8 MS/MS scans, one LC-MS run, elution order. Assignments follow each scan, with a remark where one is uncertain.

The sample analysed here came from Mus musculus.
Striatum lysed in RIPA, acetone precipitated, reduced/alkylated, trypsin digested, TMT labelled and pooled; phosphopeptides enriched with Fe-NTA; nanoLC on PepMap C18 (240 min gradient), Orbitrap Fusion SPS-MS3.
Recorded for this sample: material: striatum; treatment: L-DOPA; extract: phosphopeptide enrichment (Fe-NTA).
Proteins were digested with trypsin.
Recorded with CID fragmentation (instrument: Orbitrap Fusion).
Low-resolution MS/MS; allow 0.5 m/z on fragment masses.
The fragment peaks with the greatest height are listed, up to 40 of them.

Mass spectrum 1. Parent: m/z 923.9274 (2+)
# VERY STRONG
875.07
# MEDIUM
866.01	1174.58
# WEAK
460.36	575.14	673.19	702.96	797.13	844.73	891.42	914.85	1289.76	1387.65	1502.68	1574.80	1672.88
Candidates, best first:
#1 (tmt)-DDLK(tmt)EDSS(ph)EDR | 45%
#2 (tmt)-DDLK(tmt)EDS(ph)SEDR | 40%
The doubt is over which residue is modified.
Source protein: Brevican core protein (Bcan, Q61361); Taxon: Mus musculus
Fragment matches, taking the likeliest candidate:
y5	673.19
y9	1387.65
y10	1502.68
b2	460.36
b6	1174.58
b10	1672.88
y5-H3PO4	575.14
y9-H3PO4	1289.76
b10-H3PO4	1574.80
parent-H3PO4++	875.07
parent-H2O++	914.85

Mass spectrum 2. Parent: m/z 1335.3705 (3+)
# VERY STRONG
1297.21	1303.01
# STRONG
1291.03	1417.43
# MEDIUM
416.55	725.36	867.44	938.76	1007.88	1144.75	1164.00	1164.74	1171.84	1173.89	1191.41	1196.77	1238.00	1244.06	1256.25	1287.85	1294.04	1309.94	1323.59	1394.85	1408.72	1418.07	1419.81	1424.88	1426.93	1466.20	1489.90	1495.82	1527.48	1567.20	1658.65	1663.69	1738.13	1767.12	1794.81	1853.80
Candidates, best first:
#1 (tmt)-ADPVLLNN(deam)HSNLK(tmt)PAPTVPAAPS(ph)SPDATSEPK(tmt) | 30%
#2 (tmt)-ADPVLLN(deam)NHSNLK(tmt)PAPTVPAAPS(ph)SPDATSEPK(tmt) | 30%
#3 (tmt)-ADPVLLNNHSN(deam)LK(tmt)PAPTVPAAPS(ph)SPDATSEPK(tmt) | 15%
Fragment matches, taking the likeliest candidate:
y11	1424.88
y12	1495.82
y14	1663.69
y20++	1244.06
y21+++	867.44
b2	416.55
b5	725.36
b13++	938.76
b21++	1291.03
b28++	1658.65
y18-H2O++	1007.88
b24-H3PO4++	1417.43
y30-H3PO4+++ or y29+++	1164.74
b25-H3PO4++ or b24++	1466.20
parent-H3PO4+++	1303.01

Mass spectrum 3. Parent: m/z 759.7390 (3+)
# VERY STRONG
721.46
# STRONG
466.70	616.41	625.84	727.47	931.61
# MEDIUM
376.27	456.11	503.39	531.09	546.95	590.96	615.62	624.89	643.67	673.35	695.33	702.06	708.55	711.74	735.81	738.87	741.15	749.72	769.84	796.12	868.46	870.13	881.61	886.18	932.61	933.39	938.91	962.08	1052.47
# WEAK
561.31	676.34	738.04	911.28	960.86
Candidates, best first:
#1 (tmt)-PFSPPIHSSS(ph)PPPIAPLAR | 55%
#2 (tmt)-PFSPPIHSS(ph)SPPPIAPLAR | 5%
The doubt is over which residue is modified.
Fragment matches, taking the likeliest candidate:
y9	931.61
y9++	466.70
b3	561.31
b6	868.46
b7++	503.39
b8++	546.95
b10-H3PO4++	624.89
b11-H3PO4++	673.35
parent-H3PO4+++	727.47
y9 iso1	932.61

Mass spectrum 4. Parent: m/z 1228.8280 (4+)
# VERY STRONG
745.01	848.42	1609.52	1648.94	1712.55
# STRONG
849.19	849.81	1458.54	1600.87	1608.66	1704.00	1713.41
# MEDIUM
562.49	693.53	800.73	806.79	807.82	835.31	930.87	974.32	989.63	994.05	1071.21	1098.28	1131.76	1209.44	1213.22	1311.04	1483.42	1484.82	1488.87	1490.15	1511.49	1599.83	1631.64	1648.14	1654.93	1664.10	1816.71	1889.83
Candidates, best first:
#1 (tmt)-YGTELNQGDMK(tmt)PPSYDS(ph)DEGNETEVQPQQNSQLMWK(tmt) at M+1 | 30%
#2 (tmt)-YGTELNQGDMK(tmt)PPS(ph)YDSDEGNETEVQPQQNSQLMWK(tmt) at M+1 | 25%
#3 (tmt)-YGTELNQGDMK(tmt)PPSY(ph)DSDEGNETEVQPQQNSQLMWK(tmt) at M+1 | 15%
#4 (tmt)-YGTELNQGDMK(tmt)PPSYDSDEGNET(ph)EVQPQQNSQLMWK(tmt) at M+1 | 15%
The doubt is over which residue is modified.
Source protein: Striatin (Strn, O55106); Taxon: Mus musculus
Fragment matches, taking the likeliest candidate:
y2	562.49
y3	693.53
y4	806.79
y10	1488.87
y10++	745.01
y25++	1608.66
b11++	848.42
b25++	1648.14
b26++	1712.55
y24-H3PO4++ or y23++	1511.49

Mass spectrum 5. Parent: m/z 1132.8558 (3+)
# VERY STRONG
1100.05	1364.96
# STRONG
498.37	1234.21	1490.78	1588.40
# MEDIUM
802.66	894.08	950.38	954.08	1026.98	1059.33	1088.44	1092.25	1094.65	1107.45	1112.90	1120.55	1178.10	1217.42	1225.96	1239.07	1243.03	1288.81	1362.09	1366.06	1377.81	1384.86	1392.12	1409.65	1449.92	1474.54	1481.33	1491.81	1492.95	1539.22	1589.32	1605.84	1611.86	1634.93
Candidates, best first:
#1 (tmt)-WALSTEDANASDPSAEGTAS(ph)PESDAQPLIR at M+1 | 25%
#2 (tmt)-WALSTEDANASDPSAEGTASPES(ph)DAQPLIR at M+1 | 20%
#3 (tmt)-WALSTEDANASDPS(ph)AEGTASPESDAQPLIR at M+1 | 5%
The doubt is over which residue is modified.
Fragment matches, taking the likeliest candidate:
y4	498.37
b9	1217.42
b10	1288.81
b26++	1449.92
b12 or y29++	1490.78
parent-H3PO4+++	1100.05

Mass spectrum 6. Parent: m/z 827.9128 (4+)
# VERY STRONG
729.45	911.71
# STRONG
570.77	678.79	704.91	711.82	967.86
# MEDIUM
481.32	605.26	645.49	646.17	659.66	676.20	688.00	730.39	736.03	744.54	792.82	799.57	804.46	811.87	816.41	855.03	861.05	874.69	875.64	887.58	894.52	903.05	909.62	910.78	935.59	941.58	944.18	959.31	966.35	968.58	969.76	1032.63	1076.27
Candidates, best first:
#1 (tmt)-AEEGLPANESFLN(deam)GNLAGATLSPMHT(ph)K(tmt) | 40%
#2 (tmt)-AEEGLPANESFLNGN(deam)LAGATLSPMHT(ph)K(tmt) | 10%
Fragment matches, taking the likeliest candidate:
y15++	911.71
y16++	967.86
y22+++	861.05
b5	729.45
b9++	570.77
b15++	887.58
b16++	944.18
b5 iso1	730.39

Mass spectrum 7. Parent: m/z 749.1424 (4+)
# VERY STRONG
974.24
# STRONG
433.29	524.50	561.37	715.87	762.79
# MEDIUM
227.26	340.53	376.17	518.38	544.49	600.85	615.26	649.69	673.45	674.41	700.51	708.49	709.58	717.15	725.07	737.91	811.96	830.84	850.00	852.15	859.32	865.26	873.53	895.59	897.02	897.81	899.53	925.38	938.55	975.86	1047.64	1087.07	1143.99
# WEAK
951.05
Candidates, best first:
#1 (tmt)-K(tmt)LDTFC(cam)GS(ph)PPYAAPELFQGK(tmt) | 90%
#2 (tmt)-K(tmt)LDTFC(cam)GSPPY(ph)AAPELFQGK(tmt) | 5%
The doubt is over which residue is modified.
Modifications: a TMT 6/10/11-plex tag on the N-terminus, a TMT 6/10/11-plex tag on K1, carbamidomethylation on C6, phosphorylation on S8 and a TMT 6/10/11-plex tag on K20; Matched intensity: 53%; Bond coverage: 8 of 19; Stretches of unproven order: K1-L2, D3-A12, P14-E15
Fragment matches, taking the likeliest candidate:
y1	376.17
y2	433.29
y3	561.37
y4	708.49
y7	1047.64
y7++	524.50
b2	700.51
b12++	938.55
b13++	974.24
b15++	1087.07
b16++	1143.99
b4-NH3	899.53
y4 iso1	709.58

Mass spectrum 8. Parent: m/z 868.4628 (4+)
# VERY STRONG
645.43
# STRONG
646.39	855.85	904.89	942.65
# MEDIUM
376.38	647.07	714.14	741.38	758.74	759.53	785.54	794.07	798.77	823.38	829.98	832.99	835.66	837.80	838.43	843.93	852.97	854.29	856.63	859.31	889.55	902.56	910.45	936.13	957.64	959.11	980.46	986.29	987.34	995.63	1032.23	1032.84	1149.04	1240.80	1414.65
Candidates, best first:
#1 (tmt)-AELVVIEDAAT(ph)PREPAPLN(deam)GSAAELPATK(tmt) at M+1 | 90%
Modifications: a TMT 6/10/11-plex tag on the N-terminus, phosphorylation on T11, deamidation on N19 and a TMT 6/10/11-plex tag on K29; Matched intensity: 41%; Bond coverage: 7 of 28; Source protein: Paralemmin-1 (Palm, Q9Z0P4); Taxon: Mus musculus; Stretches of unproven order: A1-V4, V5-E7, D8-A10, T11-E14, P15-N19, G20-L25, P26-T28
Fragment matches:
y1	376.38
y4	645.43
y22+++	829.98
y25++	1414.65
b10	1240.80
b14++	902.56
b19++	1149.04
y16-H2O++	889.55
b17-H3PO4++	986.29
parent-H3PO4++++	843.93
y4 iso1	646.39